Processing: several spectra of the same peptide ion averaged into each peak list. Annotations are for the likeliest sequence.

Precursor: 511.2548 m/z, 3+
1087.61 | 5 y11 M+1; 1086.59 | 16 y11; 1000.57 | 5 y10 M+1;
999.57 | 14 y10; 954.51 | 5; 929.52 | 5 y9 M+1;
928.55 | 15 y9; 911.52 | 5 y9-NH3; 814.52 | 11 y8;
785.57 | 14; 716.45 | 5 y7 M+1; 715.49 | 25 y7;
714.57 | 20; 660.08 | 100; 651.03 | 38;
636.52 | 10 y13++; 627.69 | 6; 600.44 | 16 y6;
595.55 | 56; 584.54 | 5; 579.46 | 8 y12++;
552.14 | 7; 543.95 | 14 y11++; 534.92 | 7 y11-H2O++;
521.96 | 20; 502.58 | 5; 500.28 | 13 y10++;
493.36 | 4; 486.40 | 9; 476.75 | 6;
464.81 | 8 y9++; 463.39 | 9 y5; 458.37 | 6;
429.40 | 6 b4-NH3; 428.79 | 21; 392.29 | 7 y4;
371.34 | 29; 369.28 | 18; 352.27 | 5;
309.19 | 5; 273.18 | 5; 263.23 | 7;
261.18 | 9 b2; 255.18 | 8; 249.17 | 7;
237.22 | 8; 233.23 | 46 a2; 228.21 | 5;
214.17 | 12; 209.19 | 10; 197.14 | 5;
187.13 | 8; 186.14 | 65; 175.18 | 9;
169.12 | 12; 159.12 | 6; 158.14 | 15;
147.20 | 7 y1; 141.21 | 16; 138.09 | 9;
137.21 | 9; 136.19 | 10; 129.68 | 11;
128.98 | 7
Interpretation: FLNASANVDHASGTK 99%
Mods: none | Monoisotopic mass: 1530.7427 Da | Bond coverage: 11 of 14 | Residues whose order the peaks leave open: F1-L2, S12-T14

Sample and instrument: Sampled organism(s): Zea mays. Fragmentation technique: HCD. The fragment scans are low resolution (about ±0.5 m/z).